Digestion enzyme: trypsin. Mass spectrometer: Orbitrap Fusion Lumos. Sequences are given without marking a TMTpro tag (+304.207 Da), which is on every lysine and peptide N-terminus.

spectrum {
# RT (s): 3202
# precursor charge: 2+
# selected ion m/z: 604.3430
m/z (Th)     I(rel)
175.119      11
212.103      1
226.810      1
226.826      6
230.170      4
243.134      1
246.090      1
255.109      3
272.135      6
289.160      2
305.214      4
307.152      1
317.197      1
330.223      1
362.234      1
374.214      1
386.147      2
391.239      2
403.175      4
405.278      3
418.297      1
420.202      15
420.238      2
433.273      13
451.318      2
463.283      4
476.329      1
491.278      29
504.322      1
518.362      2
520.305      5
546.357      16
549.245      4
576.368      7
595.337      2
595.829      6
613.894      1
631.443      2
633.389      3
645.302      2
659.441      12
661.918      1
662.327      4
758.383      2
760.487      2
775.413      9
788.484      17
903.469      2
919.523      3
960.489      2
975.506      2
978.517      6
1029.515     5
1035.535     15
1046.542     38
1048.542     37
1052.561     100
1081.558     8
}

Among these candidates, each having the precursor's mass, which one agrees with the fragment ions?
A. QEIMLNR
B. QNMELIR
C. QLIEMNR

QLIEMNR, candidate C.

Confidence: firm, 99%
Assignments: 175.12: y1; 272.14: y2-17; 289.16: y2; 305.21: cleaved tag; 403.18: y3-17; 405.28: a1; 420.20: y3; 433.27: b1; 518.36: a2; 546.36: b2; 549.25: y4; 595.34: p-18^2; 595.83: p-17^2; 631.44: a3; 645.30: y5-17; 659.44: b3; 662.33: y5; 758.38: y6-17; 760.49: a4; 775.41: y6; 788.48: b4; 919.52: b5